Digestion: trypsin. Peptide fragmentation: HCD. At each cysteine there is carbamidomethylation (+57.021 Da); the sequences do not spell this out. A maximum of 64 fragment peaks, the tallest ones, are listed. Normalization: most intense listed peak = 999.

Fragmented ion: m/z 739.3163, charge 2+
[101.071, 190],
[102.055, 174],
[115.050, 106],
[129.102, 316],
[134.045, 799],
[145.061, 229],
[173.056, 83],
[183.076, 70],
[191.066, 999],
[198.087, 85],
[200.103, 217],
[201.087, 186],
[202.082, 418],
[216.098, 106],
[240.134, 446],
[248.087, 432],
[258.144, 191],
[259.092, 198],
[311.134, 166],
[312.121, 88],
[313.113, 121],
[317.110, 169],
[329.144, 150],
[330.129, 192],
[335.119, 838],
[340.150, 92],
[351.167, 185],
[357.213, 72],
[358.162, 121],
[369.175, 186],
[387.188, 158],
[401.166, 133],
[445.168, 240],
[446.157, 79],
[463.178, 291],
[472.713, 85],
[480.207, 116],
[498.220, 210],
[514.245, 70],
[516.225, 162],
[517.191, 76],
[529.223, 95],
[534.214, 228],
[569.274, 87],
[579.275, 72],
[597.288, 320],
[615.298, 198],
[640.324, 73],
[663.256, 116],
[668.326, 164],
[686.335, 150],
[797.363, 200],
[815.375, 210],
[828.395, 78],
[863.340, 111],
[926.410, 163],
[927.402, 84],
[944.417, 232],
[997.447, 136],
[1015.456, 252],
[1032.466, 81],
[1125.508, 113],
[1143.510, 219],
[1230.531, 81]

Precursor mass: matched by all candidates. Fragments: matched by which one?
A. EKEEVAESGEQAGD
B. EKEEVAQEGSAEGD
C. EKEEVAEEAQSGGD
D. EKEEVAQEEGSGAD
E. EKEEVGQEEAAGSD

C, that is, EKEEVAEEAQSGGD.

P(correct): 99%
Ion assignments: Imm-Q at 101.071 | a1 at 102.055 | int. GG at 115.050 | y1 at 134.045 | int. SG at 145.061 | y2-H2O at 173.056 | int. AE-H2O at 183.076 | y2 at 191.066 | int. QS-H2O at 198.087 | int. AQ at 200.103 | int. AE at 201.087 | int. SGG at 202.082 | int. QS at 216.098 | b2-H2O at 240.134 | y3 at 248.087 | b2 at 258.144 | int. EE at 259.092 | int. EAQ-H2O at 311.134 | y4-H2O at 317.110 | int. EAQ at 329.144 | int. AEE at 330.129 | y4 at 335.119 | int. EEV-H2O at 340.150 | int. EEV at 358.162 | b3-H2O at 369.175 | b3 at 387.188 | int. AEEA at 401.166 | y5-H2O at 445.168 | y5 at 463.178 | b8++ at 472.713 | b4-H2O at 498.220 | b4 at 516.225 | y6-NH3 at 517.191 | y6 at 534.214 | b5-H2O at 597.288 | b5 at 615.298 | y7 at 663.256 | b6-H2O at 668.326 | b6 at 686.335 | b7-H2O at 797.363 | b7 at 815.375 | y9 at 863.340 | b8-H2O at 926.410 | b8 at 944.417 | b9-H2O at 997.447 | b9 at 1015.456 | b10-H2O at 1125.508 | b10 at 1143.510